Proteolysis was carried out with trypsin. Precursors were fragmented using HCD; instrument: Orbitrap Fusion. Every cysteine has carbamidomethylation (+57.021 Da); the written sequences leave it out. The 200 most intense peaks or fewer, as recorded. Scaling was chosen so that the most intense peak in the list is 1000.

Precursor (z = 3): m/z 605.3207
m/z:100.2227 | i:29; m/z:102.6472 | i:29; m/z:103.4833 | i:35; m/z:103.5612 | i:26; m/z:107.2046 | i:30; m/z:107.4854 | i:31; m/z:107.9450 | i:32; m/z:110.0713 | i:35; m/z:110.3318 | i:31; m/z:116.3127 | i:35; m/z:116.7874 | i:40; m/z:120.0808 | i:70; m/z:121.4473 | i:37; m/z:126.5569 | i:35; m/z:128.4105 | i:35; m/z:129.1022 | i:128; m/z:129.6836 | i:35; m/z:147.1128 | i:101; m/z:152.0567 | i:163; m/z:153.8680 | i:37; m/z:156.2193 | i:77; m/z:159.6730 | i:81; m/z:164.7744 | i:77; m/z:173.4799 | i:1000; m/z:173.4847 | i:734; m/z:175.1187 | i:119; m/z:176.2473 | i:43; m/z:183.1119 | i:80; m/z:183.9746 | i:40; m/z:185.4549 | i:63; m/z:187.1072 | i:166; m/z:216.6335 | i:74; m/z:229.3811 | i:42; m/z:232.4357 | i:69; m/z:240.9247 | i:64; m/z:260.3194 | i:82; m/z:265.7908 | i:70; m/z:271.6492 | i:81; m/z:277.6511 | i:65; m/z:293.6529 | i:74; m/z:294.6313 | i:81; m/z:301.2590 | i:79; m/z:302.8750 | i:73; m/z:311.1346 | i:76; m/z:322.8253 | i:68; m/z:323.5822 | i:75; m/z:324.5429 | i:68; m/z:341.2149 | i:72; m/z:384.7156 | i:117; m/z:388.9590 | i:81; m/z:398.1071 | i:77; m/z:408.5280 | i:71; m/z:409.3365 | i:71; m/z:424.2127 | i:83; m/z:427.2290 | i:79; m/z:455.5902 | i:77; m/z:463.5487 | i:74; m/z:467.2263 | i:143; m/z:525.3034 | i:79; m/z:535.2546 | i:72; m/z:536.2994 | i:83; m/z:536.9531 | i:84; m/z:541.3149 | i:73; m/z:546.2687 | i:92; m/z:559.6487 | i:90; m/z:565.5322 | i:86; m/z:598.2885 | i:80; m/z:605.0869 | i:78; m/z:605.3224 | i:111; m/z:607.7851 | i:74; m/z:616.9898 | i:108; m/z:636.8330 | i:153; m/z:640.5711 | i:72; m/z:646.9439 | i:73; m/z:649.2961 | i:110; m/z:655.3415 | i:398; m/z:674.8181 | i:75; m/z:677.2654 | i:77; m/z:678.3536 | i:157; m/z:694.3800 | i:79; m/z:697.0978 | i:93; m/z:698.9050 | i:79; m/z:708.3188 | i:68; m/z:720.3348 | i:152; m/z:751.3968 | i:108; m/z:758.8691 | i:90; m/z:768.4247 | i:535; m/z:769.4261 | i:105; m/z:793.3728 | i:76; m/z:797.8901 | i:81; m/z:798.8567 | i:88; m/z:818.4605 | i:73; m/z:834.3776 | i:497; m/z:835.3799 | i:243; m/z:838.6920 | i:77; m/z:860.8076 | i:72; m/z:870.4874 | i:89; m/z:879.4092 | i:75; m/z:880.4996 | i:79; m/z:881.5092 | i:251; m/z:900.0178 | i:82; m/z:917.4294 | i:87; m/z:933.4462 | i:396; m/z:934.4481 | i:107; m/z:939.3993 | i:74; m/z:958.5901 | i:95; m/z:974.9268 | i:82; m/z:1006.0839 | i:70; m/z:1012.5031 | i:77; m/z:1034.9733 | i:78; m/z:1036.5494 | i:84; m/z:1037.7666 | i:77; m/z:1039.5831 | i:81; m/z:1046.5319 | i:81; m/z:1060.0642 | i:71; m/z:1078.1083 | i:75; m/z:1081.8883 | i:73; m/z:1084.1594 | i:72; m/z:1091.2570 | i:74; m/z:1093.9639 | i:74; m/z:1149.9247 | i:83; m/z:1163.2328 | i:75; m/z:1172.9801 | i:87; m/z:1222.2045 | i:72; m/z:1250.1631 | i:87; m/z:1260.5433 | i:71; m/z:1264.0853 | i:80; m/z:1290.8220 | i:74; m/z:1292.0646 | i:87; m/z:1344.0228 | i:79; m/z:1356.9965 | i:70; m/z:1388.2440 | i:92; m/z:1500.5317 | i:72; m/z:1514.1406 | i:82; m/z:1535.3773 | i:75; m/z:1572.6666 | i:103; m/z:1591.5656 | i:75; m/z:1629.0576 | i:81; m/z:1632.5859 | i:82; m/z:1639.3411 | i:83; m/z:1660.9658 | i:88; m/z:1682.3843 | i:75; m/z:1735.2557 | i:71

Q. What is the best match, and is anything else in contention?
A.
  DLKPSNLLVNANCDLK	99%

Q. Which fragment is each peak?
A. 768.4247 -> b7; 834.3776 -> y7; 655.3415 -> b6; 933.4462 -> y8; 881.5092 -> b8; 835.3799 -> y7 isotope; 720.3348 -> y6; 467.2263 -> y8 2+; 129.1022 -> y1-H2O; 384.7156 -> b7 2+; 605.3224 -> precursor 3+; 649.2961 -> y5; 751.3968 -> b7-NH3; 934.4481 -> y8 isotope; 769.4261 -> b7 isotope; 147.1128 -> y1; 1046.5319 -> y9; 525.3034 -> internal PSNLL; 427.2290 -> internal KPSN; 535.2546 -> y4

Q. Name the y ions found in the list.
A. y1, y4, y5, y6, y7, y8 and y9.

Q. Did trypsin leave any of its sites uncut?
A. No, none.

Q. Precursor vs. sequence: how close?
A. The theoretical m/z is 605.3207, which gives an error of -0.1 ppm.